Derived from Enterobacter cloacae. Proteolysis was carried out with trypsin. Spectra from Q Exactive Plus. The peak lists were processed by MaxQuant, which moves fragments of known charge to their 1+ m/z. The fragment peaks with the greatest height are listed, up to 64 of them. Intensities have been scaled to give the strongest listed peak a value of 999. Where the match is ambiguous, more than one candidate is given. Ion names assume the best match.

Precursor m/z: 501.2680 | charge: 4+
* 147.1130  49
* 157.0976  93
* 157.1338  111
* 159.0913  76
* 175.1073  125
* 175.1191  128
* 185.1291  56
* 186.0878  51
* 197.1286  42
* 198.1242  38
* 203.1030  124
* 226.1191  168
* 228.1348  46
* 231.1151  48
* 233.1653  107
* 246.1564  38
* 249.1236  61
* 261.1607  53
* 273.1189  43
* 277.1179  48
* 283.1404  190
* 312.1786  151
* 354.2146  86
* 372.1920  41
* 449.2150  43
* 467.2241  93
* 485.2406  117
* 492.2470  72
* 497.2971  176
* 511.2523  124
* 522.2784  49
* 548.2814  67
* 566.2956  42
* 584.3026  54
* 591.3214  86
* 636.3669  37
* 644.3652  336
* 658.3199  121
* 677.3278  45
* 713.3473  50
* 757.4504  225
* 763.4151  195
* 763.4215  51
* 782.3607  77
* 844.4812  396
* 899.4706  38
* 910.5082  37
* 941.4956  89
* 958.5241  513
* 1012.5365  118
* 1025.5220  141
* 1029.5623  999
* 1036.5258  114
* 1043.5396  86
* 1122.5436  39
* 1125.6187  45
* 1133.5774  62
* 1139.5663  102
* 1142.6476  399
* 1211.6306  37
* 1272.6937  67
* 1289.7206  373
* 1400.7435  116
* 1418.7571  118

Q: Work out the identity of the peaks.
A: 175.1191 = y1, 312.1786 = y2, 497.2971 = y3, 644.3652 = y4, 757.4504 = y5, 844.4812 = y6, 958.5241 = y7, 1029.5623 = y8, 1142.6476 = y9, 1289.7206 = y10, 1418.7571 = y11, 203.1030 = b2, 485.2406 = b5, 584.3026 = b6, 713.3473 = b7, 941.4956 = y7-NH3, 1012.5365 = y8-NH3, 1125.6187 = y9-NH3, 1272.6937 = y10-NH3, 1400.7435 = y11-H2O, 467.2241 = b5-H2O, 566.2956 = b6-H2O, 175.1073 = a2, 157.0976 = internal GV, 157.1338 = internal LA-CO, 185.1291 = internal LA, 186.0878 = internal QG, 198.1242 = internal PQ-CO, 226.1191 = internal PQ, 233.1653 = internal FL-CO, 249.1236 = internal EF-CO, 261.1607 = internal FL, 273.1189 = internal ANS, 277.1179 = internal EF, 283.1404 = internal PQG, 511.2523 = internal PQGVE, 658.3199 = internal PQGVEF

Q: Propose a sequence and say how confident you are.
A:
1) TTPQGVEFLANSLFK[Carbamidomethyl]HR | 0.90

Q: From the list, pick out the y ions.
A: y1, y2, y3, y4, y5, y6, y7, y8, y9, y10 and y11.

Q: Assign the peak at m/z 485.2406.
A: For m/z 485.2406, the assignment is b5: the first 5 residues (TTPQG), charge 1+.

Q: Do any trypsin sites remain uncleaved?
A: Zero missed sites.

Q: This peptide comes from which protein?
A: Arginine deiminase (arcA_2, A0A144J8V4), residues 236 to 252 (other genes whose proteins hold it: 3).